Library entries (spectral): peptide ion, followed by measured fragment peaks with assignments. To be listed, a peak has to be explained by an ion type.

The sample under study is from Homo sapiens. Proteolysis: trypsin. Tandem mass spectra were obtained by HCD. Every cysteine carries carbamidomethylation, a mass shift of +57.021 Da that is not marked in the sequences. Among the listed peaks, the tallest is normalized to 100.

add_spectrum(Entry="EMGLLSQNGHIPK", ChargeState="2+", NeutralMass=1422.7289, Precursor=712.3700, masses=[110.0717, 129.1030, 130.0862, 147.1131, 201.1232, 226.1557, 233.0957, 243.0802, 244.1664, 251.1507, 261.0907, 300.1013, 302.1545, 308.1710, 309.1311, 318.1128, 357.2502, 403.2043, 413.1860, 422.2159, 431.1996, 526.2717, 551.3367, 665.3655, 776.4100, 793.4256, 863.4443, 880.4664, 993.5472, 1050.4769, 1180.5791], heights=[7, 32, 5, 21, 4, 33, 23, 39, 100, 6, 8, 24, 10, 7, 8, 29, 19, 10, 29, 10, 9, 8, 6, 9, 7, 9, 8, 79, 51, 7, 10], annotation=["immonium H", "y1-H2O", "y1-NH3", "y1", "LS internal", "y2-H2O", "a2", "b2-H2O", "y2", "HI internal", "b2", "b3-H2O", "MGL internal", "GHI internal", "NGH internal", "b3", "y3", "a4", "b4-H2O", "NGHI internal", "b4", "b5-H2O", "y5", "y6", "y7-NH3", "y7", "y8-NH3", "y8", "y9", "b10-NH3", "b11"])
Certainty: fairly high